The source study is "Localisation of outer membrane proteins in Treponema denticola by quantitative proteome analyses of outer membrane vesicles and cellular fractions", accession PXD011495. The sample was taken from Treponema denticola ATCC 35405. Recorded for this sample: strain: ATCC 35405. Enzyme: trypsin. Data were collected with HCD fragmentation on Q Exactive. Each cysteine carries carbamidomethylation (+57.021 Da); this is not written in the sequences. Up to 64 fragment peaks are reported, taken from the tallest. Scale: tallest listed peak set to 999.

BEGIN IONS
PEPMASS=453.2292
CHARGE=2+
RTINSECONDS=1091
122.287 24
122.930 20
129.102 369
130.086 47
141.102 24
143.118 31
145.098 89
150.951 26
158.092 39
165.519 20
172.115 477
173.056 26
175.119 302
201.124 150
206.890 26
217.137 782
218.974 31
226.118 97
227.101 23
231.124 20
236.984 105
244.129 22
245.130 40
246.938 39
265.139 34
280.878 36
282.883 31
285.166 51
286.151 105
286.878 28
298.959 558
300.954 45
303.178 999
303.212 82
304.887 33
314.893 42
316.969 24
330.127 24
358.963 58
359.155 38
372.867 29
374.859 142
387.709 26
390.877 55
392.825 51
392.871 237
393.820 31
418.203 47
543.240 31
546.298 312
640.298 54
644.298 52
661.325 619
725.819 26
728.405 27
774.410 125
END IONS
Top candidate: MIDKDQR (99%)
Molecular formula: C36H64N12O13S | Error: +0.2 ppm | Matched intensity: 52% | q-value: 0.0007 | Protein's organism: Treponema denticola | Measured neutral mass: 904.444 Da | Stretches of unproven order: none
Peak labels: 158.092 -> y1-NH3, 175.119 -> y1, 217.137 -> a2, 244.129 -> internal DK, 245.130 -> b2, 265.139 -> y4-NH3^2+, 285.166 -> y2-H2O, 286.151 -> y2-NH3, 303.178 -> y2, 359.155 -> internal DKD, 387.709 -> y6^2+, 418.203 -> y3, 546.298 -> y4, 644.298 -> y5-NH3, 661.325 -> y5, 774.410 -> y6